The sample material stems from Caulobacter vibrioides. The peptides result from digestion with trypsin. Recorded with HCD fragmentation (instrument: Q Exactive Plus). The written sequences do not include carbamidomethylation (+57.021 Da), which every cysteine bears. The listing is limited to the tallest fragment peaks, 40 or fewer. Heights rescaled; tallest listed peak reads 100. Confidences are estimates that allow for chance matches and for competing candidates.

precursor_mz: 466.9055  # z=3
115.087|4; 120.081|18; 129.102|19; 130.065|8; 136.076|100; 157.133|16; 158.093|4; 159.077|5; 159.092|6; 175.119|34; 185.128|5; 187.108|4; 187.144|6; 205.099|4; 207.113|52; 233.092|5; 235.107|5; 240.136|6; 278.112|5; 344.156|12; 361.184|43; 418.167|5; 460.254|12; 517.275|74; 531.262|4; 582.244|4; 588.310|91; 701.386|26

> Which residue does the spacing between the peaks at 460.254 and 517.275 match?
They sit 57.021 apart, and that matches glycine (G) (residue mass 57.021).

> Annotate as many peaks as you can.
175.119,y1 +R
361.184,y3 +GE
460.254,y4 +V
517.275,y5 +G
588.310,y6 +A
701.386,y7 +L
235.107,b2 +AY
158.093,y1-17
344.156,y3-17
207.113,a2
157.133,internal-LA-28
185.128,internal-LA
187.108,internal-SV
278.112,internal-YGG
136.076,Imm-Y

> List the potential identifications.
AYGGYSVLAGVGER, very strong

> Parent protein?
ATP synthase subunit beta (atpD, Q9A2V9), residues 232 to 245.

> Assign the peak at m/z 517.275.
Ion y5 is the peak at m/z 517.275: the last 5 residues (GVGER), charge 1+.

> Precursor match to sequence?
+0.5 ppm, based on a calculated m/z of 466.9053.